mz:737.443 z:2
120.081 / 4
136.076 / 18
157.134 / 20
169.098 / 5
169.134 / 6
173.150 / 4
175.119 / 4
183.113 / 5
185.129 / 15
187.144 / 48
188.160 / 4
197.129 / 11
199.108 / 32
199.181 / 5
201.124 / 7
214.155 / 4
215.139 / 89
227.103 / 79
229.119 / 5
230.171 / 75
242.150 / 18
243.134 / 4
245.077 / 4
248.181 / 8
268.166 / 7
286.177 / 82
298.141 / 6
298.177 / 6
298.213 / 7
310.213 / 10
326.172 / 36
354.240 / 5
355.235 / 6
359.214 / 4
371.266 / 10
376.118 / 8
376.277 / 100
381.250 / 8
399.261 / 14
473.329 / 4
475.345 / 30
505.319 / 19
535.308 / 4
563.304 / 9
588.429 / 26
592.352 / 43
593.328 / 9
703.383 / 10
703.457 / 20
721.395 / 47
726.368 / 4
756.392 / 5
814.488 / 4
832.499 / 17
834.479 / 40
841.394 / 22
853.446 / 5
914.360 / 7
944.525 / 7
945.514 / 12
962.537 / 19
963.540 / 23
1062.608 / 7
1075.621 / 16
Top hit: TLAILQIESEK[TMT6plex] - firm
Modifications: a TMT 6/10/11-plex tag on K11
Chemical formula: C63[13C]4H117N14[15N]O21
Monoisotopic mass: 1472.8653 Da
Intensity explained: 61%
Bonds covered: 9 of 10
Organism: Mus musculus
Precursor neutral mass: 1472.871 Da
Residues whose order the peaks leave open: T1-L2
Assignments:
120.081 / 4 = n/a
136.076 / 18 = n/a
157.134 / 20 = internal LA-CO
169.098 / 5 = n/a
169.134 / 6 = n/a
173.150 / 4 = n/a
175.119 / 4 = n/a
183.113 / 5 = n/a
185.129 / 15 = internal LA
187.144 / 48 = a2
188.160 / 4 = n/a
197.129 / 11 = b2-H2O
199.108 / 32 = n/a
199.181 / 5 = n/a
201.124 / 7 = n/a
214.155 / 4 = internal LQ-CO
215.139 / 89 = b2
227.103 / 79 = n/a
229.119 / 5 = n/a
230.171 / 75 = cleaved tag
242.150 / 18 = internal LQ
243.134 / 4 = internal IE
245.077 / 4 = n/a
248.181 / 8 = n/a
268.166 / 7 = b3-H2O
286.177 / 82 = b3
298.141 / 6 = n/a
298.177 / 6 = n/a
298.213 / 7 = internal LAI
310.213 / 10 = n/a
326.172 / 36 = n/a
354.240 / 5 = n/a
355.235 / 6 = internal ILQ
359.214 / 4 = n/a
371.266 / 10 = a4
376.118 / 8 = n/a
376.277 / 100 = y1
381.250 / 8 = b4-H2O
399.261 / 14 = b4
473.329 / 4 = n/a
475.345 / 30 = n/a
505.319 / 19 = y2
535.308 / 4 = n/a
563.304 / 9 = n/a
588.429 / 26 = n/a
592.352 / 43 = y3
593.328 / 9 = n/a
703.383 / 10 = y4-H2O
703.457 / 20 = n/a
721.395 / 47 = y4
726.368 / 4 = n/a
756.392 / 5 = n/a
814.488 / 4 = n/a
832.499 / 17 = n/a
834.479 / 40 = y5
841.394 / 22 = n/a
853.446 / 5 = n/a
914.360 / 7 = n/a
944.525 / 7 = y6-H2O
945.514 / 12 = y6-NH3
962.537 / 19 = y6
963.540 / 23 = n/a
1062.608 / 7 = n/a
1075.621 / 16 = y7

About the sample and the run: The sample derives from Mus musculus. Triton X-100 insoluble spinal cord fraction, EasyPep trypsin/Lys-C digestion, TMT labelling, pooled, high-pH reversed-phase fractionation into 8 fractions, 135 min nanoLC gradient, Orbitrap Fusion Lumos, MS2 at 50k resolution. Enzymatic digestion was performed using trypsin. The data come from Orbitrap Fusion Lumos.